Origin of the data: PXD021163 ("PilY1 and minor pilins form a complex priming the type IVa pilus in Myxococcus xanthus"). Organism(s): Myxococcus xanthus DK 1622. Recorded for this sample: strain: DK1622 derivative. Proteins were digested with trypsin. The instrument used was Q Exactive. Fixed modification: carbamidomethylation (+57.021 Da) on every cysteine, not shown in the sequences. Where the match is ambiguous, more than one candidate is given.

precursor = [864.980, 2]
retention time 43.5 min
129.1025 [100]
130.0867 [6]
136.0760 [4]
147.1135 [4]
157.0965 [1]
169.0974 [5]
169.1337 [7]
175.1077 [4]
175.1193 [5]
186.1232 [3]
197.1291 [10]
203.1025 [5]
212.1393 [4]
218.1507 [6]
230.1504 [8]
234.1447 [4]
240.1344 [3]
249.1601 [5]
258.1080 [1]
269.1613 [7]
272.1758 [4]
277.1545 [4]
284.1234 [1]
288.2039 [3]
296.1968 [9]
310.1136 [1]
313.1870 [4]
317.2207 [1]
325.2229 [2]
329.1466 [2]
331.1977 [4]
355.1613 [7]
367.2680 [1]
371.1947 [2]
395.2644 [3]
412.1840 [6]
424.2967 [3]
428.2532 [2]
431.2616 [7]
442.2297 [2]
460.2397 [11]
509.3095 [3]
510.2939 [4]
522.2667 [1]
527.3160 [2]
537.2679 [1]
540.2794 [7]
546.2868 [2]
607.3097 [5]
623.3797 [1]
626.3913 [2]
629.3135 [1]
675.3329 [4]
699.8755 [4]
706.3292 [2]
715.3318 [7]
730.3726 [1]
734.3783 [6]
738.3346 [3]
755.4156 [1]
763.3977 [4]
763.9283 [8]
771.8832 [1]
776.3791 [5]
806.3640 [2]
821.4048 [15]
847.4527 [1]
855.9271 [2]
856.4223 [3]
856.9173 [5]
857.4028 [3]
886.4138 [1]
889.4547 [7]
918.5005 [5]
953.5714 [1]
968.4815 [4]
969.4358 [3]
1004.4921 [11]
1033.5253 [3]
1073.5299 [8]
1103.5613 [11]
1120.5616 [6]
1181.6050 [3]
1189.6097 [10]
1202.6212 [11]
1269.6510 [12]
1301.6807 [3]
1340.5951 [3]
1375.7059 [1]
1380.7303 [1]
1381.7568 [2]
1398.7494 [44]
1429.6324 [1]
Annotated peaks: 147.1135 = y1; 218.1507 = y2; 317.2207 = y3; 431.2616 = y4; 546.2868 = y5; 675.3329 = y6; 776.3791 = y7; 889.4547 = y8; 1004.4921 = y9; 1103.5613 = y10; 1202.6212 = y11; 1301.6807 = y12; 1398.7494 = y13; 699.8755 = y13 2+; 763.9283 = y14 2+; 203.1025 = b2; 331.1977 = b3; 428.2532 = b4; 527.3160 = b5; 626.3913 = b6; 953.5714 = b9; 129.1025 = y1-H2O; 130.0867 = y1-NH3; 1380.7303 = y13-H2O; 755.4156 = y14-NH3 2+; 313.1870 = b3-H2O; 509.3095 = b5-H2O; 510.2939 = b5-NH3; 175.1077 = a2; 296.1968 = internal PVV; 325.2229 = internal KPV; 329.1466 = internal DNV; 395.2644 = internal PVVV; 623.3797 = internal PVVVDI
Top candidate: TTKPVVVDITEDNVAK
P(correct): 90%
Not ruled out: none in contention
Elemental formula: C75H129N19O27 | Theoretical neutral mass: 1727.9305 Da | Share of listed intensity explained: 54% | Bonds covered: 14 of 15 | Protein: Serine/threonine protein kinase (MXAN_4700, Q1D3A7) | Position in protein: 919-934 | Species: Myxococcus xanthus